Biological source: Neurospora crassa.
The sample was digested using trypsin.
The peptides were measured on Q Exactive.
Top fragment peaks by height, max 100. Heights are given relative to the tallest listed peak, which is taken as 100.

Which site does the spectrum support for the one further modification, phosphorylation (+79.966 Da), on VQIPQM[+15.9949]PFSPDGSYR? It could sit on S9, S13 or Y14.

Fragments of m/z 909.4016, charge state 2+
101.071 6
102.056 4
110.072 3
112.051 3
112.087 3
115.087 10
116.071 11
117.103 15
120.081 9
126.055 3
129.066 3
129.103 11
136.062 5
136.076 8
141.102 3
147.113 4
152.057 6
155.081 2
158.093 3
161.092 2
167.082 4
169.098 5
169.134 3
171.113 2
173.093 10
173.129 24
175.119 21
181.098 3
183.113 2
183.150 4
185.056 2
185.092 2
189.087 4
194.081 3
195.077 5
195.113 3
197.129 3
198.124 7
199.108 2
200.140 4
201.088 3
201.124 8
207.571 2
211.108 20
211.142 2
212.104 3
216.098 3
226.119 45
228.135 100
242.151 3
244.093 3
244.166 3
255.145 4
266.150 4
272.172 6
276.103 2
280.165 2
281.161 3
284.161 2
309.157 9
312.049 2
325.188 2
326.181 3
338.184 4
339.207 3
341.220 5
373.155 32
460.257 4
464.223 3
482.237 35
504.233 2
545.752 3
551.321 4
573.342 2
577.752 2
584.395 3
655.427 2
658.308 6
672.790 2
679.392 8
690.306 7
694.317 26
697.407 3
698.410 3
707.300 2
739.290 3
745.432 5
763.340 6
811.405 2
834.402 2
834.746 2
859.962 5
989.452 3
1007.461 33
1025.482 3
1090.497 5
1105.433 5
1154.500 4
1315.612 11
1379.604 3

S9 carries the modification: VQIPQM[+15.9949]PFS[+79.9663]PDGSYR. The ions y4 at 482.237 and y6 at 694.317 fit S9 and not S13. y2 at 338.184, y4 at 482.237 and y6 at 694.317: consistent with S9, not with Y14.

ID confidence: near certain
Marked peaks: Q immonium 101.07, R-NH3 immonium 112.09, F immonium 120.08, Y immonium 136.08, y1-NH3 158.09, y1 175.12, int PQ-CO 198.12, a2 200.14, b2-NH3 211.11, int PQ 226.12, b2 228.14, int QI 242.15, int QM[+15.9949] 276.10, y2 338.18, b3 341.22, int PQM[+15.9949] 373.16, y4-H2O 464.22, y4 482.24, y9-H3PO4²⁺ 504.23, y10-H3PO4²⁺ 577.75, y12-H3PO4²⁺ 690.31, y6 694.32, y12-CH4SO²⁺ 707.30, y12²⁺ 739.29, y7-H3PO4 763.34, y9-H3PO4 1007.46, y9 1105.43, y10-H3PO4 1154.50, y12-H3PO4 1379.60